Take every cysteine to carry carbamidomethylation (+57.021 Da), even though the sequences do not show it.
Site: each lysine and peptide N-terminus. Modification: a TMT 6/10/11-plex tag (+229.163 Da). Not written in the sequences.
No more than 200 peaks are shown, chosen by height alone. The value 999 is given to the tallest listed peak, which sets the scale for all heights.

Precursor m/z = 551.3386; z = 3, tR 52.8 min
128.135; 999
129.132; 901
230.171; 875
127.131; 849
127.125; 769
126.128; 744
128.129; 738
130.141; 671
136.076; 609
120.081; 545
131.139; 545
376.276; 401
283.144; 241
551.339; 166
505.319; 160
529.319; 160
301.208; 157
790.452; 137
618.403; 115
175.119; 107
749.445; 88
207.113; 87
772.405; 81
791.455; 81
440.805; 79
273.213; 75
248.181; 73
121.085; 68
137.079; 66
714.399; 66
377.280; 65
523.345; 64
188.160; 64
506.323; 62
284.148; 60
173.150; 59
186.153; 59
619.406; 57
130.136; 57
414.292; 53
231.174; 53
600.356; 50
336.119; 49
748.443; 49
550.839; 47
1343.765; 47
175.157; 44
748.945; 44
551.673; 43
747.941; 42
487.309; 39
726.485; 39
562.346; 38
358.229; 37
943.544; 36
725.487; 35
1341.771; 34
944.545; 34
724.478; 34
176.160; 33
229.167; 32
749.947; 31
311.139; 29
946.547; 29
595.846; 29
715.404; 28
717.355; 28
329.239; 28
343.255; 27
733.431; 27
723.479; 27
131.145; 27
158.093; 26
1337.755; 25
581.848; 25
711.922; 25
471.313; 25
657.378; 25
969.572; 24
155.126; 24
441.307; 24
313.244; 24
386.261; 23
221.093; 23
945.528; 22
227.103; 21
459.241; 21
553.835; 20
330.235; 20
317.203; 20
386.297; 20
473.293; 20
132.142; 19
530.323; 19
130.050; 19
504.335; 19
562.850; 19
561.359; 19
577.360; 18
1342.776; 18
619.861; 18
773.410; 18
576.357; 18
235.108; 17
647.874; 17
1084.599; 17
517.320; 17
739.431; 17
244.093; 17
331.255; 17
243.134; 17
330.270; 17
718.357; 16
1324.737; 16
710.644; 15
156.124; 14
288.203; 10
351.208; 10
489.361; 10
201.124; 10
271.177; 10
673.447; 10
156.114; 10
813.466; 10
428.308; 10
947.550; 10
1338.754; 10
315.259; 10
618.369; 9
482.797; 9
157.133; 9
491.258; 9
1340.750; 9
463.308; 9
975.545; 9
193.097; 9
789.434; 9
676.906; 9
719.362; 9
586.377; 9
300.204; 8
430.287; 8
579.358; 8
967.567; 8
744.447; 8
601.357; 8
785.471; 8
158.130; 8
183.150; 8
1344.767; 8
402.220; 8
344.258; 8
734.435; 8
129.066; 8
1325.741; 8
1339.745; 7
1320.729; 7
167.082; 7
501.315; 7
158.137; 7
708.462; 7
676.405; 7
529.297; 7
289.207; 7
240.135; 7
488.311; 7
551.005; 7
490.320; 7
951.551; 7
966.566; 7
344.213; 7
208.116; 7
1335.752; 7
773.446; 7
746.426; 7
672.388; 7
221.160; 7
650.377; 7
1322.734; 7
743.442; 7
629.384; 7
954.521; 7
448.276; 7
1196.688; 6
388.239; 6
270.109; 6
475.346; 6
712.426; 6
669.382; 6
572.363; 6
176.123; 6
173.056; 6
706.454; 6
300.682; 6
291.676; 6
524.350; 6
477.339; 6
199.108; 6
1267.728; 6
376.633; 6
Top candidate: AIDQDKFK [0.99]
Modifications: only the fixed ones | Calculated mass: 1650.9913 Da | Explained intensity: 68% | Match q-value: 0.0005 | Taxon: Mus musculus | Observed mass: 1650.994 Da
Peak labels: 120.08 = immonium F, 121.09 = immonium F isotope, 126.13 = reporter, 127.13 = reporter, 127.13 = reporter, 128.13 = reporter, 128.14 = reporter, 129.13 = reporter, 130.14 = reporter, 130.14 = reporter, 131.14 = reporter, 131.15 = reporter, 132.14 = reporter isotope, 230.17 = cleaved tag, 231.17 = cleaved tag isotope, 273.21 = a1, 301.21 = b1, 376.28 = y1, 377.28 = y1 isotope, 386.30 = a2, 414.29 = b2, 440.81 = y3^2, 441.31 = y3^2 isotope, 523.35 = y2, 524.35 = y2 isotope, 529.32 = b3, 530.32 = b3 isotope, 551.34 = precursor^3, 551.67 = precursor^3 isotope, 553.84 = y5-NH3^2, 562.35 = y5^2, 562.85 = y5^2 isotope, 619.86 = y6^2, 629.38 = a4, 657.38 = b4, 676.41 = y7^2, 676.91 = y7^2 isotope, 772.41 = b5, 773.41 = b5 isotope

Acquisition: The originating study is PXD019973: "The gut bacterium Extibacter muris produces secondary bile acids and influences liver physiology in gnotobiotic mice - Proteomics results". Derived from Mus musculus. The sample: material: liver. The proteins underwent trypsin digestion. Instrument of acquisition: Q Exactive HF.